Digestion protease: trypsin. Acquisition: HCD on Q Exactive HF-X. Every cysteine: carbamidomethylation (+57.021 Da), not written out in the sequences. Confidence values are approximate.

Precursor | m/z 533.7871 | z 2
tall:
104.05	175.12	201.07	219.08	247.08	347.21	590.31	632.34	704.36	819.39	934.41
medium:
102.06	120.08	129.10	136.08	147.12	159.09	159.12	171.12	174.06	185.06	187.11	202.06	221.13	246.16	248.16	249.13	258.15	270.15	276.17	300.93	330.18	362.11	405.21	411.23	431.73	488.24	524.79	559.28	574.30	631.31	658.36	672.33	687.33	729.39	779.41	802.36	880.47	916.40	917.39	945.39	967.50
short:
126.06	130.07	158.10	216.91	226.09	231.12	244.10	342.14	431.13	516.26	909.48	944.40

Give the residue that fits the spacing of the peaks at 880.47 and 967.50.
The peaks are 87.03 apart, matching serine (S) with residue mass 87.03.

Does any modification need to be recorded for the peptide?
Modifications to report: none.

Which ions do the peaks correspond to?
102.06 immonium E, 120.08 immonium F, 158.10 y1-17, 159.12 a2, 175.12 y1, 187.11 b2, 270.15 b3-18, 405.21 y3, 431.73 y7-18^2, 632.34 y5, 779.41 y6, 880.47 y7, 967.50 y8

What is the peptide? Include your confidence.
VSTFVQETR
Confidence: secure, 99%
Runners-up: nothing close
Looks chimeric with: MDDNGWTAR, charge 2, m/z 533.23; its peaks: 246.16 y2, 247.08 b2, 347.21 y3, 362.11 b3, 590.31 y5, 704.36 y6, 819.39 y7, 934.41 y8